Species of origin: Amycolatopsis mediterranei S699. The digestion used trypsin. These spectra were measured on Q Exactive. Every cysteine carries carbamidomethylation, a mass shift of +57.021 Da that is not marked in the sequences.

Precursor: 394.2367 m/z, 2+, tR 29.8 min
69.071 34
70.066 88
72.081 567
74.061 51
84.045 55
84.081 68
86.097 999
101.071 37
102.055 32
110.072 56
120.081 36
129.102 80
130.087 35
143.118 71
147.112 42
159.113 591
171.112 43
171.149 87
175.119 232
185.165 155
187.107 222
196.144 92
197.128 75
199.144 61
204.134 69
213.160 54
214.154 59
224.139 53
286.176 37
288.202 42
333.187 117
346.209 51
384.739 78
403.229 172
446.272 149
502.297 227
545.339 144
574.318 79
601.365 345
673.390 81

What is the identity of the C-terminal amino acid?
R = arginine.

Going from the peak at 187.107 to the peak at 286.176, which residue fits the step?
The gap equals 99.069 and corresponds to valine (V), which has a residue mass of 99.068.

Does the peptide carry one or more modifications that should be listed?
No modifications to list.

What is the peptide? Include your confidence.
SVVVIDR 90%

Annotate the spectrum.
y1 (175.119) | y3 (403.229) | y4 (502.297) | y5 (601.365) | b2 (187.107) | b3 (286.176) | a2 (159.113) | int VV-CO (171.149) | int VI-CO (185.165) | int VV (199.144) | int VI (213.160) | imm(V) (72.081) | imm(L/I) (86.097)

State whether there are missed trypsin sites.
It has none.